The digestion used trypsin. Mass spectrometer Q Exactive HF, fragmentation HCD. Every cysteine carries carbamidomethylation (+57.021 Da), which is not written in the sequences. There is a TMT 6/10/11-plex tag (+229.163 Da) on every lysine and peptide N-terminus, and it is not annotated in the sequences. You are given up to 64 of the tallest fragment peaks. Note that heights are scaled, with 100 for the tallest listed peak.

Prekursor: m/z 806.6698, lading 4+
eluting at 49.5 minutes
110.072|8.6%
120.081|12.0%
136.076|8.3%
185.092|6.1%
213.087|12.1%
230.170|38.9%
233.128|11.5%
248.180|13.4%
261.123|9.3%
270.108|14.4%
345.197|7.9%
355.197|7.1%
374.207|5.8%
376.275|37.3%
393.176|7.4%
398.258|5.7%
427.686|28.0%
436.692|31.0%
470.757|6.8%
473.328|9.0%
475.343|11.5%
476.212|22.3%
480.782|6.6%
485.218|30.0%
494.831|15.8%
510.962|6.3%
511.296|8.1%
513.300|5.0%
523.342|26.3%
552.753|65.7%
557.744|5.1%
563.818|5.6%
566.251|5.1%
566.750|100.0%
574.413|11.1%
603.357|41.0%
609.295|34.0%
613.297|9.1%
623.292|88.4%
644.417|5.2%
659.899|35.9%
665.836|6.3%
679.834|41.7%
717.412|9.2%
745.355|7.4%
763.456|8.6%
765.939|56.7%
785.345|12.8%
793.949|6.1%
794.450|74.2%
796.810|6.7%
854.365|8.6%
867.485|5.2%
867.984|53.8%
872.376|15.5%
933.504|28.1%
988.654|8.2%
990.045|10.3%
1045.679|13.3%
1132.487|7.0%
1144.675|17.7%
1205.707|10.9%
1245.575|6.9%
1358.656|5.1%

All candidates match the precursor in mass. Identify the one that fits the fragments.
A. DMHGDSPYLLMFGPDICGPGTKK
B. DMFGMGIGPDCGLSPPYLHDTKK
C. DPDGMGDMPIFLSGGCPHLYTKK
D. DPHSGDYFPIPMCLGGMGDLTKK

Pick A, DMHGDSPYLLMFGPDICGPGTKK.

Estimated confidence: 0.99
Peak labels: 376.275 -> y1 +K, 988.654 -> y5, 494.831 -> y5++, 1045.679 -> y6 +G, 523.342 -> y6++, 1205.707 -> y7 +C, 603.357 -> y7++, 659.899 -> y8++ +I, 717.412 -> y9++ +D, 765.939 -> y10++ +P, 510.962 -> y10+++, 794.450 -> y11++ +G, 867.984 -> y12++ +F, 933.504 -> y13++ +M, 990.045 -> y14++ +L, 345.197 -> b1 +D, 613.297 -> b3 +MH, 785.345 -> b5 +GD, 393.176 -> b5++, 872.376 -> b6 +S, 436.692 -> b6++, 485.218 -> b7++ +P, 1132.487 -> b8 +Y, 566.750 -> b8++, 1245.575 -> b9 +L, 623.292 -> b9++, 1358.656 -> b10 +L, 679.834 -> b10++, 745.355 -> b11++ +M, 854.365 -> b6-H2O, 427.686 -> b6-H2O++, 476.212 -> b7-H2O++, 557.744 -> b8-H2O++, 185.092 -> internal-SP, 213.087 -> internal-PD, 233.128 -> internal-PY-CO, 261.123 -> internal-PY, 270.108 -> internal-GPD, 374.207 -> internal-PYL, 110.072 -> immonium H, 120.081 -> immonium F, 136.076 -> immonium Y, 230.170 -> tag ion, 511.296 -> y10+++ isotope